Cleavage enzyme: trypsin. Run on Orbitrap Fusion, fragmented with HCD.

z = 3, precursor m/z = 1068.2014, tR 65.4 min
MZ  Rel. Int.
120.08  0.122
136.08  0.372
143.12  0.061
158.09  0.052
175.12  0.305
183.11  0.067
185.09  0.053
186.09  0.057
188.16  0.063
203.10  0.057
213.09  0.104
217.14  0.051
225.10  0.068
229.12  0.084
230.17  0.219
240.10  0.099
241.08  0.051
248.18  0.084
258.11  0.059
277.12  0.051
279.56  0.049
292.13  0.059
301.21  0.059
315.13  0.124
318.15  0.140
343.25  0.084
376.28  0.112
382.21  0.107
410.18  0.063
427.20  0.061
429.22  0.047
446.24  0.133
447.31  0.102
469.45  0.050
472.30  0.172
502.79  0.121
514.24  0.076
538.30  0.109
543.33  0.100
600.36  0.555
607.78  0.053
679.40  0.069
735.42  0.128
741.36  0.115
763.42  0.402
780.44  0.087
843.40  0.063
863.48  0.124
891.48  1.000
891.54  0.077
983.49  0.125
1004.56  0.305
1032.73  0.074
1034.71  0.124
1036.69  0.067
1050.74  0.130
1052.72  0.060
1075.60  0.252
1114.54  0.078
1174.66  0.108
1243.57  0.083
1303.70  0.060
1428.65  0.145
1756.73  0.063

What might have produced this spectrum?
1. (tmt)-LEAGYQIAVETEQIGQEMLENLSHDR [0.99]

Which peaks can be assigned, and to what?
b_6 (891.48); b_4 (600.36); b_5 (763.42); immonium Y (136.08); b_7 (1004.56); y_1 (175.12); b_8 (1075.60); intact tag (230.17); b_2 (472.30); y_12 (1428.65); a_5 (735.42); y_8 (983.49); internal-GQE (315.13); a_6 (863.48); y_6 (741.36); b_9 (1174.66); b_3 (543.33); internal-EQ-H2O (240.10); internal-VE (229.12); b_1 (343.25); y_10 (1243.57); y_9 (1114.54); y_4 (514.24); internal-SH (225.10); y_3-NH3 (410.18); y_3 (427.20); b_10 (1303.70); internal-EQ (258.11); internal-YQ (292.13); internal-GQ (186.09); y_1-NH3 (158.09)

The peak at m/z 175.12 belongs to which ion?
m/z 175.12 is due to y_1, that is, the last residue (R), charge 1+.

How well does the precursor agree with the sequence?
The calculated value is m/z 1068.2011, and the resulting error is +0.3 ppm.